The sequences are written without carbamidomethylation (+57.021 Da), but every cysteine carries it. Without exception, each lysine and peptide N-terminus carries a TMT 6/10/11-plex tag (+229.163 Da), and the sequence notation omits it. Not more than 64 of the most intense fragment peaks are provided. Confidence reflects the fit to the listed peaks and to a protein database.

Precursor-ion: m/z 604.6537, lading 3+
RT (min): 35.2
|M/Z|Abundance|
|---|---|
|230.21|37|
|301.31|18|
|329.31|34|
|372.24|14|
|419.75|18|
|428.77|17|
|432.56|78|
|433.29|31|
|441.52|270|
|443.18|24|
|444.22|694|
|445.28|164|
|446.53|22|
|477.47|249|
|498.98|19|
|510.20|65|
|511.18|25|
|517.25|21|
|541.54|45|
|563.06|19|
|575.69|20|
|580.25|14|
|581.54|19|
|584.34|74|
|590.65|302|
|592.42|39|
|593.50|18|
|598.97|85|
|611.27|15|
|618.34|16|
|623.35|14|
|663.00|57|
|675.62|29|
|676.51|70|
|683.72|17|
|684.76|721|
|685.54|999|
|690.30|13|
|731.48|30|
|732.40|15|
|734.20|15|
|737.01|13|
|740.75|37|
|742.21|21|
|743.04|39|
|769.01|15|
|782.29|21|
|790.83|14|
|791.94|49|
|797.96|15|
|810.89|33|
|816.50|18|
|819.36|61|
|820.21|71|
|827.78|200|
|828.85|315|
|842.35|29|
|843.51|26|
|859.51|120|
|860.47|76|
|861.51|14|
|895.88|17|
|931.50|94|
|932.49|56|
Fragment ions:
- y5+, 517.25
- y7+, 731.48
- y8+, 859.51
- y12++, 684.76
- b1+, 329.31
- b2+, 444.22
- b6++, 477.47
- p-H2O+++, 598.97
- b2+ iso1, 445.28
- y7+ iso1, 732.40
- y8+ iso1, 860.47
Possible sequences:
1) VDFPQDQLTALTGR plus a sodium ion in place of a proton (+21.982 Da), site not determined | 0.90
From protein: Malate dehydrogenase, mitochondrial (MDH2, P40926); Protein positions: 216-229; Taxon: Homo sapiens; Precursor neutral mass: 1810.939 Da

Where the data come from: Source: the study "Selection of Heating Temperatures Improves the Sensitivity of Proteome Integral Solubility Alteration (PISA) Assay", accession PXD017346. This sample is of Homo sapiens origin. The sample: material: cell line lysate. Protein digestion was performed with trypsin. Fragmentation by CID; spectra measured on Orbitrap Fusion. Fragment tolerance: 0.5 m/z.